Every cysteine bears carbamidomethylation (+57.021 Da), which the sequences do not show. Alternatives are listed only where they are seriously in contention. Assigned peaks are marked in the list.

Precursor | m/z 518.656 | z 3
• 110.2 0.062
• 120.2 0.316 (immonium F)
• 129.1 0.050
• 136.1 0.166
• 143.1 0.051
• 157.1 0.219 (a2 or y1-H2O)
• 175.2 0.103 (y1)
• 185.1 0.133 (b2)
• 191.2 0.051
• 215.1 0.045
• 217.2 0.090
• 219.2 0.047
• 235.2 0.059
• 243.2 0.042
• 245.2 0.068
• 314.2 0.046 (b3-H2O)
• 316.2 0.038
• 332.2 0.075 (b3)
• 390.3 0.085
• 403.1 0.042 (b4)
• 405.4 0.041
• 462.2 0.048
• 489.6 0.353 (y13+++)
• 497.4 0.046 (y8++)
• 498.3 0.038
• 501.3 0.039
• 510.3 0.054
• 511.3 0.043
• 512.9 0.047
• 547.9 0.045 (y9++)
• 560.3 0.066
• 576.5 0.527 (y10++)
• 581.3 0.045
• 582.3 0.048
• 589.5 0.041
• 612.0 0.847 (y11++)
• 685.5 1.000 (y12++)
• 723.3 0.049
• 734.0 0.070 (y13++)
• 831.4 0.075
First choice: SPFAGTLLLRPLLR
Match confidence: 0.99
Molecular formula: C73H124N20O17 | Intensity explained: 72% | Bond coverage: 7 of 13 | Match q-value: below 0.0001

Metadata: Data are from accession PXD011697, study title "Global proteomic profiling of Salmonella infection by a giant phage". Sample species: Salmonella phage SPN3US. The sample: material: cells; medium: M9CA medium with glucose. Cleavage enzyme: trypsin. Instrument: Orbitrap Fusion Lumos. Low-resolution MS/MS; allow 0.5 m/z on fragment masses.